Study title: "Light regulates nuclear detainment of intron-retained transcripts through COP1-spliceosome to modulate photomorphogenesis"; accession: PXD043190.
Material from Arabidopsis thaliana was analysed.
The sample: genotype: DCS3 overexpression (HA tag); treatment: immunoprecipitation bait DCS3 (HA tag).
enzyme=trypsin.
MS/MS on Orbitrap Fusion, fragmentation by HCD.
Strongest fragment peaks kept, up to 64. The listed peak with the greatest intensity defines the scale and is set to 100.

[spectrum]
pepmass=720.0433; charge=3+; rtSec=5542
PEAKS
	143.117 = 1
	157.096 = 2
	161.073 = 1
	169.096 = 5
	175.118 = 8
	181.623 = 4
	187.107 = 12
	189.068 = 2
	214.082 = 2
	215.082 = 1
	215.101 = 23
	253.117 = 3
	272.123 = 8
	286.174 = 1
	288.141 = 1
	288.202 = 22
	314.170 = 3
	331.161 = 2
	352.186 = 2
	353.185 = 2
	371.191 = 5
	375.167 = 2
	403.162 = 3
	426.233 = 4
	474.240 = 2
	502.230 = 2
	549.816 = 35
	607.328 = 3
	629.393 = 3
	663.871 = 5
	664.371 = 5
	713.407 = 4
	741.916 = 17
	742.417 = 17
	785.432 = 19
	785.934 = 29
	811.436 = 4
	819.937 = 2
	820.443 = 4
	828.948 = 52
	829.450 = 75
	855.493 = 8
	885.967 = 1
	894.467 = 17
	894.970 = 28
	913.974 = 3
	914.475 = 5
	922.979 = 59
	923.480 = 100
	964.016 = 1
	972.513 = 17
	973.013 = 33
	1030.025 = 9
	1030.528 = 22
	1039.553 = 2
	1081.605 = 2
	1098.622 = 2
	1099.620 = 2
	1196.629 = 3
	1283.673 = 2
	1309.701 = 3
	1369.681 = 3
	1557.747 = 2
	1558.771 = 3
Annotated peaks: 175.118: y1 +R | 288.202: y2 +I | 629.393: y5 +VLE | 855.493: y7 +PE | 1098.622: y9 +SR | 549.816: y9^2 | 607.328: y10^2 +D | 663.871: y11^2 +L | 713.407: y12^2 +V | 741.916: y13^2 +G | 785.432: y14^2 +S | 828.948: y15^2 +S | 894.467: y16^2 +M | 922.979: y17^2 +G | 972.513: y18^2 +V | 1030.025: y19^2 +D | 215.101: b2 +VD | 314.170: b3 +V | 371.191: b4 +G | 502.230: b5 +M | 1081.605: y9-17 | 1196.629: y10-17 | 1309.701: y11-17 | 819.937: y15-18^2 | 913.974: y17-18^2 | 187.107: a2 | 286.174: a3 | 474.240: a5 | 157.096: int(VG) | 161.073: int(GM-28) | 189.068: int(GM) | 272.123: int(DVG) | 331.161: int(SSGV) | 375.167: int(VGMS) | 403.162: int(DVGM) | 664.371: y11^2 isotope | 742.417: y13^2 isotope | 785.934: y14^2 isotope | 829.450: y15^2 isotope | 894.970: y16^2 isotope | 914.475: y17-18^2 isotope | 923.480: y17^2 isotope | 973.013: y18^2 isotope | 1099.620: y9 isotope
Best candidate: VDVGMSSGVLDSRPEVLEIR
Reliability: very high
PTMs: none | Monoisotopic mass: 2157.1100 Da | Share of listed intensity explained: 90% | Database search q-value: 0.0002 | From protein: Shewanella-like protein phosphatase 1 (SLP1, Q8L774) | Organism: Arabidopsis thaliana | Neutral mass: 2157.108 Da | Order not shown by the fragments: S12-R13, P14-E15, V16-E18